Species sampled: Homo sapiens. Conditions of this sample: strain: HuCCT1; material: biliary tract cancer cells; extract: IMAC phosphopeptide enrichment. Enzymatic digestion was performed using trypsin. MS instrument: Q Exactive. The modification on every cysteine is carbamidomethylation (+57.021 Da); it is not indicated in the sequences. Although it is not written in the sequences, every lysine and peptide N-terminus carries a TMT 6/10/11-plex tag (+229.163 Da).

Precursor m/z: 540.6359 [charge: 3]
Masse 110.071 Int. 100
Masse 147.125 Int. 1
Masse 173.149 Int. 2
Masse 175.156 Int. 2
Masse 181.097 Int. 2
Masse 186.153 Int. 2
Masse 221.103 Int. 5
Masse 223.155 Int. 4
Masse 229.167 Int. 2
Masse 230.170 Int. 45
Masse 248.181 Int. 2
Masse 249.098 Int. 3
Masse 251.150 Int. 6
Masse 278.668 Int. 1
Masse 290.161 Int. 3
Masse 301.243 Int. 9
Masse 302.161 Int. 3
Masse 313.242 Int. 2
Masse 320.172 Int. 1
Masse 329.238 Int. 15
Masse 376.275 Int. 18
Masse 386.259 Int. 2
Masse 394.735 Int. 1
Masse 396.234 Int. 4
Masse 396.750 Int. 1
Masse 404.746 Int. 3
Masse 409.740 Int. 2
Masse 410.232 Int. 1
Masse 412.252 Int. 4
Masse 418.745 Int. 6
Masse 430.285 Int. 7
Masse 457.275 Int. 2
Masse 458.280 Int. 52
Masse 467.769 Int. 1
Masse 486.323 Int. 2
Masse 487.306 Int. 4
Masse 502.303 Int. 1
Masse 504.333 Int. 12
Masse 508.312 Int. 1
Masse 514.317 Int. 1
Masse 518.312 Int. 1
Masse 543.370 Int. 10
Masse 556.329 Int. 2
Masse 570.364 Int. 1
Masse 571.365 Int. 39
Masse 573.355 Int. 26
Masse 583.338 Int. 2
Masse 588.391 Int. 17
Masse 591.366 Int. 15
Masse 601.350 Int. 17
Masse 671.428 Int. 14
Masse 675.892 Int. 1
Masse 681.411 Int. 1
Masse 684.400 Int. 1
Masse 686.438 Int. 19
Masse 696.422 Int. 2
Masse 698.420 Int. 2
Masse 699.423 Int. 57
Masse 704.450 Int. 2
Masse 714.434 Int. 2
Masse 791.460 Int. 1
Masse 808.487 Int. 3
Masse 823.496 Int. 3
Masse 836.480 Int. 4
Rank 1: VELQHIS[Phospho]QK, 0.99
Mass error: +0.6 ppm
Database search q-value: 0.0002
Order not fixed by the main ion series: I6-S7
Marked peaks: 110.071 = imm(H); 223.155 = internal-HI-28; 230.170 = cleaved tag; 251.150 = internal-HI; 301.243 = a1; 329.238 = b1; 376.275 = y1; 409.740 = b5-18^2; 410.232 = b5-17^2; 412.252 = y5-98^2; 418.745 = b5^2; 430.285 = a2; 458.280 = b2; 486.323 = y2-18; 487.306 = y2-17; 504.333 = y2; 543.370 = a3; 571.365 = b3; 573.355 = y3-98; 671.428 = a4; 681.411 = b4-18; 686.438 = y4-98; 699.423 = b4; 808.487 = a5; 823.496 = y5-98; 836.480 = b5